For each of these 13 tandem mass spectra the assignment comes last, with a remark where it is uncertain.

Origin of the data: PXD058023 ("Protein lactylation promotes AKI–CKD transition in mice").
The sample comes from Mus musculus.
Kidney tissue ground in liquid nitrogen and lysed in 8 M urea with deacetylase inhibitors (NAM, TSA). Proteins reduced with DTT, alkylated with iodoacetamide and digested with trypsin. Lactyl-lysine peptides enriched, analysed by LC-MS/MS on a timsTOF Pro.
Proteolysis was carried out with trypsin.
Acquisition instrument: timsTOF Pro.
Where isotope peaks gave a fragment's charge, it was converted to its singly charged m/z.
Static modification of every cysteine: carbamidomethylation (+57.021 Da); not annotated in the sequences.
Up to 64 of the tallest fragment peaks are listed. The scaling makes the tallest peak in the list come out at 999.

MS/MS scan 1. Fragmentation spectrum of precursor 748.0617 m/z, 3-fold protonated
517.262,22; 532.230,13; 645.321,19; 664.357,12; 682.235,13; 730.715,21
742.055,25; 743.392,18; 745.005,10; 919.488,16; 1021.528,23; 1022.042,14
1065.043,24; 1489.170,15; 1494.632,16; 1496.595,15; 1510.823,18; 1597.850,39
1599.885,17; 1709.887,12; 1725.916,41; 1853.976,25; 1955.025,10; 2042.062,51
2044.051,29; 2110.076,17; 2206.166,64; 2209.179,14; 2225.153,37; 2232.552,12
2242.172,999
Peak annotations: precursor = 2242.172, y17 = 2042.062, y14 = 1725.916, y13 = 1597.850, precursor-H2O+++ = 742.055, y15 = 1853.976, y18++ = 1065.043, y17++ = 1021.528, b5 = 517.262, b6 = 645.321, y12 = 1510.823, y16 = 1955.025
Best candidate: LSSTQQSLAEK[+86.0368]ETHLTNLR
Confidence: doubtful
Other contenders: none close

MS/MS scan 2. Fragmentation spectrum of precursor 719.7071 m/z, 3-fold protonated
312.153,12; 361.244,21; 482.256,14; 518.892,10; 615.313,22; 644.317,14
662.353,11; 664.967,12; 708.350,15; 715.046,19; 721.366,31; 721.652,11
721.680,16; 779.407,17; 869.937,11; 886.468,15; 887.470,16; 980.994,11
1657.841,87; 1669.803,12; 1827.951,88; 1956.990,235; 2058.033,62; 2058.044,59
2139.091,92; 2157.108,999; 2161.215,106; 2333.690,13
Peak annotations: precursor = 2157.108, y16 = 1956.990, y15 = 1827.951, y13 = 1657.841, y17 = 2058.044, y9++ = 615.313, y2 = 361.244, b5-H2O = 482.256, b3-H2O = 312.153, b12-H2O++ = 662.353
Best candidate: VTEGLTDVILYHQPDDK[+86.0368]K
Confidence: doubtful
Other contenders: none close

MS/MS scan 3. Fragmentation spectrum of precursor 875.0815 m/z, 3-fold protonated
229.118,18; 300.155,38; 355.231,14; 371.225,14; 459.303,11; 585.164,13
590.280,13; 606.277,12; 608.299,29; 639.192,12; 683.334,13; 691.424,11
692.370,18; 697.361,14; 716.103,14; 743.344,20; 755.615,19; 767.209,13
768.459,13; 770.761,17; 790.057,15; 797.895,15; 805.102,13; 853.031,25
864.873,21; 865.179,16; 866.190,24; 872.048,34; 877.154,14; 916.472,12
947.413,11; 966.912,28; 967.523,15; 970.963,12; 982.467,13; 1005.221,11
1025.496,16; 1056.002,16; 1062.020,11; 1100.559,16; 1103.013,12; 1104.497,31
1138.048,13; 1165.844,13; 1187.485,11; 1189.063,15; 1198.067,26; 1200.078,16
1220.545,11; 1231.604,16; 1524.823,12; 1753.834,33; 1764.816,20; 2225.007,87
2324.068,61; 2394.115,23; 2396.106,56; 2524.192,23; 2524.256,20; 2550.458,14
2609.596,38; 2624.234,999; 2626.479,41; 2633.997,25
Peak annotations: y18 = 2225.007, y19 = 2324.068, b3 = 300.155, y18-NH3++ = 1104.497, y20++ = 1198.067, y21 = 2524.192, b2 = 229.118, y17++ = 1056.002, y20-H2O++ = 1189.063, y16++ = 982.467, y9-NH3++ = 606.277
Best candidate: VEAVNM[+15.9949]AEGIIHDTETKMEEFK[+86.0368]
Confidence: doubtful
Other contenders: VEAVNM[+15.9949]AEGIIHDTETK[+86.0368]MEEFK (doubtful)

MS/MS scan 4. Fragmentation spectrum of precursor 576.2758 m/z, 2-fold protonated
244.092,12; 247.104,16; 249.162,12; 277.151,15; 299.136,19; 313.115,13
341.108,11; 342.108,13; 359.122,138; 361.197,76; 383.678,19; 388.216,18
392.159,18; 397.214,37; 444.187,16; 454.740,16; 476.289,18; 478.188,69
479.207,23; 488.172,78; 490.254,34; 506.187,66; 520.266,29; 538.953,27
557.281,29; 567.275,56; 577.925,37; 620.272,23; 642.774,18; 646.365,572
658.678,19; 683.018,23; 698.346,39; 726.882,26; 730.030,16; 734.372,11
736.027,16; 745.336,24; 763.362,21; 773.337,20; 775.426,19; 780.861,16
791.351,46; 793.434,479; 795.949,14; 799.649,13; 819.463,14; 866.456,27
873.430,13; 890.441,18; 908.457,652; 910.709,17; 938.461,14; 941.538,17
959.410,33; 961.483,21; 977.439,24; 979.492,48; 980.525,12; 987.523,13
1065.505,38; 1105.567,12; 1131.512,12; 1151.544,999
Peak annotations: precursor = 1151.544, y6 = 908.457, y4 = 646.365, y5 = 793.434, b4 = 359.122, b5-H2O = 488.172, y2 = 361.197, b5 = 506.187, precursor-H2O++ = 567.275, y7 = 979.492, b7 = 791.351, y5++ = 397.214, y7++ = 490.254, b8-H2O = 959.410, b8 = 977.439, y7-H2O = 961.483, a7 = 763.362, b7-H2O = 773.337, y6-H2O = 890.441, y6++ = 454.740, b3 = 244.092, b4-H2O = 341.108
Best candidate: DGADFAK[+86.0368]WR
Confidence: fairly confident
Other contenders: none close
Intensity explained: 80%
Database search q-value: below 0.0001

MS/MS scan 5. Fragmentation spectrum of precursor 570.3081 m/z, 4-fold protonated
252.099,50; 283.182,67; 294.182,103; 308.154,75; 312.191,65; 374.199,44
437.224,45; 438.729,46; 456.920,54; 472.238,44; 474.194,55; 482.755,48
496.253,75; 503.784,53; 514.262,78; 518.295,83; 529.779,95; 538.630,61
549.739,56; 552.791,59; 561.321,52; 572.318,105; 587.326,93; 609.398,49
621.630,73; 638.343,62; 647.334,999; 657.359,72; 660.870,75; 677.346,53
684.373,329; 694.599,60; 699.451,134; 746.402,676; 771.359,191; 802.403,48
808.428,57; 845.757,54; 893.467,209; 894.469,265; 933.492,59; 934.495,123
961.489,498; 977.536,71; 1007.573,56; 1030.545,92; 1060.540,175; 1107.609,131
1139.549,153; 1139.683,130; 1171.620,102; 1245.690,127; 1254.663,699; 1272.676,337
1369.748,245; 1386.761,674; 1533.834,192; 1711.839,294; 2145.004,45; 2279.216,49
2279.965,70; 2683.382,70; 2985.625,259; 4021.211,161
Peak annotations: y4 = 647.334, b11-H2O = 1254.663, y5 = 746.402, b8 = 961.489, b11 = 1272.676, b12-H2O++ = 684.373, y6 = 893.467, y8 = 1107.609, internal PIT-H2O = 294.182, b10 = 1171.620, b9++ = 529.779, y3 = 518.295, internal PIT = 312.191, a8 = 933.492, y7++ = 503.784, y6-NH3++ = 438.729, b8-H2O++ = 472.238
Best candidate: KHSQFIGYPITLFVEK[+86.0368]ER
Confidence: tentative
Other contenders: none close

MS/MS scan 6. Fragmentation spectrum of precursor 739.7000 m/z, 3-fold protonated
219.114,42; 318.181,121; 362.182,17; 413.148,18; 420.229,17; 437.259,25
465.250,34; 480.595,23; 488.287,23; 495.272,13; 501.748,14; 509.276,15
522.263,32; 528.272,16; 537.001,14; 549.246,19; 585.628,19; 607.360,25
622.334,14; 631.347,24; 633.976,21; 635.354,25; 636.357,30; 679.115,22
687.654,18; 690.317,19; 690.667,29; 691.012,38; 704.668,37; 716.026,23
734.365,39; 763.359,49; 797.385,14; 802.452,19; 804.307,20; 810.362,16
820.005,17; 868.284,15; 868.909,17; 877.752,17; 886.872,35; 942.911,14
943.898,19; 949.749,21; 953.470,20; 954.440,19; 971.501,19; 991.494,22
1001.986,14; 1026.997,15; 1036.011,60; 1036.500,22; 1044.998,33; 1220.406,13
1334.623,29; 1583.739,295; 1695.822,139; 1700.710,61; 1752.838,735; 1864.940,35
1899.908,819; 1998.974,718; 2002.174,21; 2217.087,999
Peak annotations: precursor = 2217.087, y16 = 1899.908, y15 = 1752.838, y17 = 1998.974, y14 = 1695.822, b3 = 318.181, y12++ = 763.359, b2 = 219.114, b4 = 465.250, a6 = 607.360, b6 = 635.354, y16+++ = 633.976, b18-H2O++ = 1026.997
Best candidate: FAVFGLGNK[+86.0368]TYEHFNAMGK
Confidence: doubtful
Other contenders: FAVFGLGNKTYEHFNAMGK[+86.0368] (doubtful)

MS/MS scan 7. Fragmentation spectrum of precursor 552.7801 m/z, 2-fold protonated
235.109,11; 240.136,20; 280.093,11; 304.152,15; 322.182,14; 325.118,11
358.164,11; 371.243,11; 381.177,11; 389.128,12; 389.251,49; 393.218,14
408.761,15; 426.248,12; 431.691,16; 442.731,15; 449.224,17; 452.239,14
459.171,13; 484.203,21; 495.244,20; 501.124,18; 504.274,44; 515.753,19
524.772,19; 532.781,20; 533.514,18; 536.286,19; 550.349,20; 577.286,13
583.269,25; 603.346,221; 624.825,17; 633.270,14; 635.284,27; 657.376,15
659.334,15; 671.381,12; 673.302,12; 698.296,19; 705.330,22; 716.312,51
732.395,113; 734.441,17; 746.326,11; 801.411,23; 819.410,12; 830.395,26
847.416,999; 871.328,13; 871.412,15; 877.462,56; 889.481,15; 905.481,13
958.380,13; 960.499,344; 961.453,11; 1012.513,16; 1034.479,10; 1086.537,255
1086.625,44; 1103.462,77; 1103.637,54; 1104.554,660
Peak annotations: y6 = 847.416, precursor = 1104.554, y7 = 960.499, y4 = 603.346, y5 = 732.395, b7 = 716.312, y2 = 389.251, y3 = 504.274, y6-NH3 = 830.395, b6-H2O = 583.269, b5-H2O = 484.203, b3-H2O = 240.136, b7-H2O = 698.296, y8-NH3++ = 515.753, internal DEVD = 459.171, y2-H2O = 371.243
Best candidate: GSIDEVDK[+86.0368]R
Confidence: fairly confident
Other contenders: none close
Intensity explained: 70%
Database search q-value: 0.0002
Species: Mus musculus

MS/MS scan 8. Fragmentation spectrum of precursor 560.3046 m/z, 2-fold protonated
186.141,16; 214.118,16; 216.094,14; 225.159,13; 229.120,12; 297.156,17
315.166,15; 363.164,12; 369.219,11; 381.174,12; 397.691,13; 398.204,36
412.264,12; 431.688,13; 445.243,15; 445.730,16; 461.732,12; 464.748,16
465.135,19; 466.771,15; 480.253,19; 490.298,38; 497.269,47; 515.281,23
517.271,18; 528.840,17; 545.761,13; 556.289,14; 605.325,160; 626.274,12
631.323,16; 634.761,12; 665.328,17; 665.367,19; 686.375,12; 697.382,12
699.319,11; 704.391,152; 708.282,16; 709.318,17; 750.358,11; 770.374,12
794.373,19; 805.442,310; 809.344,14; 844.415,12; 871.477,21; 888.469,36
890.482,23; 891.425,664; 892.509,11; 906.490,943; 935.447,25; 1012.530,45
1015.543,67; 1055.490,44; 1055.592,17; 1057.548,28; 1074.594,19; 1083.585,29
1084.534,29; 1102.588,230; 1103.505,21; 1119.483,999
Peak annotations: y7 = 906.490, y6 = 805.442, y4 = 605.325, y5 = 704.391, b5-H2O = 497.269, y3 = 490.298, b4-H2O = 398.204, y7-H2O = 888.469, b5 = 515.281, b3-H2O = 297.156, b2 = 214.118, b3 = 315.166
Best candidate: NVTTVDTK[+86.0368]R
Confidence: fairly confident
Other contenders: none close
Intensity explained: 39%
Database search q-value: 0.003
Species: Mus musculus
Peptide ends: one end was not made by the enzyme

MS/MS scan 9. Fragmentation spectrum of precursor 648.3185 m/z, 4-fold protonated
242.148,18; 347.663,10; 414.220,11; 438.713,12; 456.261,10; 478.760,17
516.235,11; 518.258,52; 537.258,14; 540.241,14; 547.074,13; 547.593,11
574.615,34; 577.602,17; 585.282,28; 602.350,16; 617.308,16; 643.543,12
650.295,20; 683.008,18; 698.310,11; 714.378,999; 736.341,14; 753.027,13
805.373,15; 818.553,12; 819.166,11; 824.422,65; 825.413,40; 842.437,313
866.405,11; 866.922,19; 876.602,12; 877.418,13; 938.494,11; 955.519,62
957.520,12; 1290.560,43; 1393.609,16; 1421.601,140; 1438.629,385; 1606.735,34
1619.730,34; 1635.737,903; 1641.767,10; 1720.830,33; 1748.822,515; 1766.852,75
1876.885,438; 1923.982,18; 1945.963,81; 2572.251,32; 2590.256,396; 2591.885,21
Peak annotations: y6 = 714.378, b16 = 1635.737, b17 = 1748.822, b18 = 1876.885, precursor = 2590.256, y7 = 842.437, b15 = 1421.601, y7-H2O = 824.422, y8 = 955.519, y4 = 518.258, b14 = 1290.560, y7-NH3 = 825.413, a17 = 1720.830, internal IQ = 242.148, a15 = 1393.609, b8 = 736.341, b11++ = 516.235, b17-NH3++ = 866.405, y8-NH3 = 938.494
Best candidate: SAHGTNPASAHMAGMK[+86.0368]IQPVEVDR
Confidence: tentative
Other contenders: none close

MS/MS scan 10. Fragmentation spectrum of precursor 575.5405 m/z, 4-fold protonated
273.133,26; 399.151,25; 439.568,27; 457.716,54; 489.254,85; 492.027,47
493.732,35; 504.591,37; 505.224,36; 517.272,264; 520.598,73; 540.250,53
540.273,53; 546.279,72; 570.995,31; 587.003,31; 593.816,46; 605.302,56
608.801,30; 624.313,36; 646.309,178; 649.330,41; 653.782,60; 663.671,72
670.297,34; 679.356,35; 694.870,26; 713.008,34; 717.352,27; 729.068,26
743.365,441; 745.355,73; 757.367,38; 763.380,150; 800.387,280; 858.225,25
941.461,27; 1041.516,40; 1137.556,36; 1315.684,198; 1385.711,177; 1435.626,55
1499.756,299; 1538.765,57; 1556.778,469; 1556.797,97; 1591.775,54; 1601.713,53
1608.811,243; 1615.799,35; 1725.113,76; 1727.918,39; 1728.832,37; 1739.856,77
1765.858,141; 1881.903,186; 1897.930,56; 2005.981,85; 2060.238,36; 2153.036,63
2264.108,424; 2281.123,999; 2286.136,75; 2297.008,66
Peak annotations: b13 = 1556.778, y6 = 743.365, b12 = 1499.756, y7 = 800.387, y4 = 517.272, y5 = 646.309, b11 = 1385.711, b15-NH3 = 1765.858, b13-H2O = 1538.765, b16 = 1897.930, y8++ = 457.716, b9++ = 593.816, b10-NH3++ = 649.330, internal GPED = 399.151
Best candidate: K[+86.0368]FPGIKHEYQANGPEDLNR
Confidence: doubtful
Other contenders: KFPGIK[+86.0368]HEYQANGPEDLNR (doubtful)

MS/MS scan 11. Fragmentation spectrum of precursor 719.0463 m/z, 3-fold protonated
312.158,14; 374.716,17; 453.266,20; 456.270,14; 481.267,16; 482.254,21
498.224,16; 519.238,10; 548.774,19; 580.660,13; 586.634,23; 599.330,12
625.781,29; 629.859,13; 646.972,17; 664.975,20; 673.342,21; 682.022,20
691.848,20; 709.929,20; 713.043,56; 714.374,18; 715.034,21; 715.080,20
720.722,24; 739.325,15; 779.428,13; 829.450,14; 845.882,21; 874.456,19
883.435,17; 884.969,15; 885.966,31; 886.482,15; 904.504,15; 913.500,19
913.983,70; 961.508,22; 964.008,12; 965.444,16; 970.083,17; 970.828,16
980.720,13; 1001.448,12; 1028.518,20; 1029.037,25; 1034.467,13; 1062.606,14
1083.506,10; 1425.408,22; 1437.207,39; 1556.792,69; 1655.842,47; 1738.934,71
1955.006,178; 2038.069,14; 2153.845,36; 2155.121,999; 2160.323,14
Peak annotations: precursor = 2155.121, y16 = 1955.006, y12 = 1556.792, precursor-H2O+++ = 713.043, y13 = 1655.842, b5-H2O = 482.254, y17++ = 1028.518, y15++ = 913.500, b7 = 714.374, y14++ = 884.969, b3-H2O = 312.158, y17-H2O = 2038.069, b6 = 599.330
Best candidate: VTEGLVDVILYHQPDDK[+86.0368]K
Confidence: doubtful
Other contenders: VTEGLVDVILYHQPDDKK[+86.0368] (doubtful)

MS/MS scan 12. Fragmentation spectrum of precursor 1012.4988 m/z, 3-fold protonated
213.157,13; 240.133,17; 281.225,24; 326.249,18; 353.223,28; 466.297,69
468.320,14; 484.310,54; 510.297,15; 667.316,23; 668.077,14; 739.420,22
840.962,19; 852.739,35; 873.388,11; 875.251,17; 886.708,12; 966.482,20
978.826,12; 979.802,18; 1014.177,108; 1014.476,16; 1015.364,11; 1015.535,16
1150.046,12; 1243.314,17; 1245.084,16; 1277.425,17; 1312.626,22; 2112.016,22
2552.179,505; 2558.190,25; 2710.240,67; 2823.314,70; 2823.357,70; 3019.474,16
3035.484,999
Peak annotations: precursor = 3035.484, y22 = 2552.179, y25 = 2823.314, b5-H2O = 466.297, y24 = 2710.240, b5 = 484.310, b23-NH3 = 2558.190, y10++ = 667.316, b8 = 739.420, b3 = 326.249, b2 = 213.157
Best candidate: VIISAPSADAPMFVM[+15.9949]GVNHEK[+86.0368]YDNSLK
Confidence: doubtful
Other contenders: VIISAPSADAPM[+15.9949]FVMGVNHEK[+86.0368]YDNSLK (doubtful); VIISAPSADAPM[+15.9949]FVMGVNHEKYDNSLK[+86.0368] (doubtful)

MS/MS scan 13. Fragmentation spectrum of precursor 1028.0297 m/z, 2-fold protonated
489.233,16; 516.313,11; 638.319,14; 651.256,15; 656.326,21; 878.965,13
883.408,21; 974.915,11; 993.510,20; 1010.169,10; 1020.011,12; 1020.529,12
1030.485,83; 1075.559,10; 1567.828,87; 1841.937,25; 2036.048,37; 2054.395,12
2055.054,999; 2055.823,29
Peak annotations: precursor = 2055.054, y13 = 1567.828, b7 = 656.326, b7-H2O = 638.319, y4 = 516.313, y8 = 1075.559
Best candidate: TLDGTPAPNIDK[+86.0368]TELVER
Confidence: tentative
Other contenders: none close